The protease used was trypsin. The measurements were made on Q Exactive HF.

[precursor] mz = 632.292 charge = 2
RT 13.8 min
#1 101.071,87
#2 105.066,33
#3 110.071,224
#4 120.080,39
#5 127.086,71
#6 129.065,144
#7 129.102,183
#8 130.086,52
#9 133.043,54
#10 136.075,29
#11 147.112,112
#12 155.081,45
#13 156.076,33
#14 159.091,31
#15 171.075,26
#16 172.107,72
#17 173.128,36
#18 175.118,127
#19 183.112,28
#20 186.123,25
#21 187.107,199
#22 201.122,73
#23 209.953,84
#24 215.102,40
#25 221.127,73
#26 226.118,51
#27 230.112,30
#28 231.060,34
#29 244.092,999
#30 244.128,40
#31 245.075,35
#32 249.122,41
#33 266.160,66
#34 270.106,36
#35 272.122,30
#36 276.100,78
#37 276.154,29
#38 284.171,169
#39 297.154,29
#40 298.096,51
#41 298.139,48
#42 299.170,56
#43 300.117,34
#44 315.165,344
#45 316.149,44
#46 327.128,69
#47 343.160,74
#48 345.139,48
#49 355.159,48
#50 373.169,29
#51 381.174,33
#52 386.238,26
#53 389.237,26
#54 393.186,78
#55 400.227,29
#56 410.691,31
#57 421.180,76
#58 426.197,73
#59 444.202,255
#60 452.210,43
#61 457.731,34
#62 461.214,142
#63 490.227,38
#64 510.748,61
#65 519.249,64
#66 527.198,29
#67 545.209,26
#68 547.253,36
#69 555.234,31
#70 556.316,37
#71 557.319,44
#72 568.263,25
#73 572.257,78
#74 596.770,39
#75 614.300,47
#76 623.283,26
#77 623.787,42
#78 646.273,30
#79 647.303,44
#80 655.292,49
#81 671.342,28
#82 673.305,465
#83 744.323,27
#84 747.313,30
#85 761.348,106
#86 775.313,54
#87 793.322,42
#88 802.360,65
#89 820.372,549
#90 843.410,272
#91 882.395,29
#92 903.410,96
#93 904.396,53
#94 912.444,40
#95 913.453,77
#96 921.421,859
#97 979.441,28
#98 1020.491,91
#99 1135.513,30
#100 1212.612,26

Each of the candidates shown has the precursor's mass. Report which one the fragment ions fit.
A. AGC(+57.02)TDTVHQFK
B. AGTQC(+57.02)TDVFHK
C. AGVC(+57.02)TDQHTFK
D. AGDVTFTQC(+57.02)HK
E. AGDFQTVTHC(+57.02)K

Final answer: D, AGDVTFTQC(+57.02)HK.

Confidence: near certain
Fragment assignments: 147.112: y1 | 284.171: y2 | 572.257: y4 | 673.305: y5 | 410.691: y6 2+ | 921.421: y7 | 461.214: y7 2+ | 1020.491: y8 | 510.748: y8 2+ | 1135.513: y9 | 568.263: y9 2+ | 596.770: y10 2+ | 129.065: b2 | 244.092: b3 | 343.160: b4 | 444.202: b5 | 820.372: b8 | 129.102: y1-H2O | 130.086: y1-NH3 | 266.160: y2-H2O | 555.234: y4-NH3 | 655.292: y5-H2O | 903.410: y7-H2O | 904.396: y7-NH3 | 452.210: y7-H2O 2+ | 426.197: b5-H2O | 101.071: a2 | 315.165: a4 | 623.283: prec-H2O 2+ | 173.128: int. VT-CO | 183.112: int. VT-H2O | 187.107: int. DV-CO | 201.122: int. VT | 215.102: int. DV | 221.127: int. TF-CO | 230.112: int. TQ | 249.122: int. TF | 272.122: int. GDV | 298.096: int. C(+57.02)H | 298.139: int. DVT-H2O | 316.149: int. DVT | 373.169: int. GDVT | 527.198: int. TQC(+57.02)H | 110.071: Imm-H | 120.080: Imm-F | 133.043: Imm-C(cam)